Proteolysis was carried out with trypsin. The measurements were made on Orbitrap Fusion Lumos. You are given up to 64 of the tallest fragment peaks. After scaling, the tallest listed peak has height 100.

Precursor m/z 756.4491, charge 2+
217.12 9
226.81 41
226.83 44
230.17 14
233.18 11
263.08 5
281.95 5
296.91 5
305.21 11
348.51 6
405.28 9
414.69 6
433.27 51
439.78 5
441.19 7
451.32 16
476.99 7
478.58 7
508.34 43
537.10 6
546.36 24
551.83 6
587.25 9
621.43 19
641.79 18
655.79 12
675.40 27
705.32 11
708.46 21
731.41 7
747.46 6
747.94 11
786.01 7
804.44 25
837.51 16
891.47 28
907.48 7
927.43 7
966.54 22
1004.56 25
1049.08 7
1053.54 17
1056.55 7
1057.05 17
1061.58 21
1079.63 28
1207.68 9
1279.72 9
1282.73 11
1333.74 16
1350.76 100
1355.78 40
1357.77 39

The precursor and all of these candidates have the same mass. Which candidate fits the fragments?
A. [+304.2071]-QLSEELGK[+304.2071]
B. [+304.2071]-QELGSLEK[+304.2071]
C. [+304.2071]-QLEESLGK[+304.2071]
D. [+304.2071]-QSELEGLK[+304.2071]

C

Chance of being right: 99%
Interpreted peaks: 451.32 is y1, 508.34 is y2, 621.43 is y3, 708.46 is y4, 837.51 is y5, 966.54 is y6, 1079.63 is y7, 433.27 is b1, 546.36 is b2, 675.40 is b3, 804.44 is b4, 891.47 is b5, 1004.56 is b6, 1061.58 is b7, 405.28 is a1, 747.94 is p-NH3++, 305.21 is intact tag